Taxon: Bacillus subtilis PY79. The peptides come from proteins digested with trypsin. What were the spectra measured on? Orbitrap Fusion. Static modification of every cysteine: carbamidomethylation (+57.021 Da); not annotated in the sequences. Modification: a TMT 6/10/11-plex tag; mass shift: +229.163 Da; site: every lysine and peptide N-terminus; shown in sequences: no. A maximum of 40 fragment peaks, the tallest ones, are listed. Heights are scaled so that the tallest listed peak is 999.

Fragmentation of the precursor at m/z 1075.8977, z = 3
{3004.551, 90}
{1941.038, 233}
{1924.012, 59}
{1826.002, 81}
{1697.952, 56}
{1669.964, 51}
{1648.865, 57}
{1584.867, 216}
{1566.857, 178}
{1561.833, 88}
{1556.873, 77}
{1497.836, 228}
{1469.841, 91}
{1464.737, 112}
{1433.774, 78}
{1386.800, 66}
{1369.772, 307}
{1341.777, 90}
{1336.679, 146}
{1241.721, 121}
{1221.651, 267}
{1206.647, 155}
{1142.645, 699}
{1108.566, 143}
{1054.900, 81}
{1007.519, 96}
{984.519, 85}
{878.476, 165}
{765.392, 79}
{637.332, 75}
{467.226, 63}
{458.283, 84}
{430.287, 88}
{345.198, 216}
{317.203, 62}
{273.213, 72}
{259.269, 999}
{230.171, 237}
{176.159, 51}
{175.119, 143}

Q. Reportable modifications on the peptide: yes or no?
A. Yes, the peptide is modified: oxidation on M3.

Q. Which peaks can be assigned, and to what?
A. {"y1": 175.119, "y3": 467.226, "y5": 637.332, "y6": 765.392, "y7": 878.476, "y8": 1007.519, "y9": 1108.566, "y10": 1221.651, "y11": 1336.679, "y12": 1464.737, "b1": 345.198, "b2": 458.283, "b6": 1206.647, "b8": 1433.774, "b9": 1561.833, "b10": 1648.865, "b6-CH4SO": 1142.645, "b7-CH4SO": 1241.721, "b8-CH4SO": 1369.772, "b9-CH4SO": 1497.836, "b10-CH4SO": 1584.867, "b11-CH4SO": 1697.952, "b12-CH4SO": 1826.002, "b13-CH4SO": 1941.038, "a1": 317.203, "a2": 430.287, "intact tag": 230.171}

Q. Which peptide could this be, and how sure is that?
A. DLM[+15.9949]EKDVQQSIQDLTELQAVYER
Assignment confidence: 99%

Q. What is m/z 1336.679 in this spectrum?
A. m/z 1336.679: y11, the last 11 residues (DLTELQAVYER), charge 1+.